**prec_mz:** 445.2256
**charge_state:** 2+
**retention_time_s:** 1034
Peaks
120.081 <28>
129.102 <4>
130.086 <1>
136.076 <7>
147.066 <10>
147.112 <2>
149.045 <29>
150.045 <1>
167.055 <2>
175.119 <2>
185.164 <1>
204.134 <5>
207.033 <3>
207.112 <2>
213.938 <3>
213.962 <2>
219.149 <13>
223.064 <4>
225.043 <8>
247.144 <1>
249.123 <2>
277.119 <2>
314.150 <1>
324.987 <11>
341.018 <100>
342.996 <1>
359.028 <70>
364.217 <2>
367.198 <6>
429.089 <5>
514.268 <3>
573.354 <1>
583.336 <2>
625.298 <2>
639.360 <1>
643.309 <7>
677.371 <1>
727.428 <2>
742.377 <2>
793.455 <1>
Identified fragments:
* 147.112 = y1
* 204.134 = y2
* 367.198 = y3
* 514.268 = y4
* 643.309 = y5
* 742.377 = y6
* 247.144 = b2
* 129.102 = y1-H2O
* 130.086 = y1-NH3
* 249.123 = y4-NH3^2
* 625.298 = y5-H2O
* 219.149 = a2
* 120.081 = immonium F
* 136.076 = immonium Y
Rank 1: FVEFYGK (high)
Calculated mass: 888.4382 Da | Cleavages seen: 6 of 6 | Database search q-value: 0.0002 | Order taken from the database: none

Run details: The proteins had been digested by trypsin. Data were collected with HCD fragmentation on Q Exactive HF.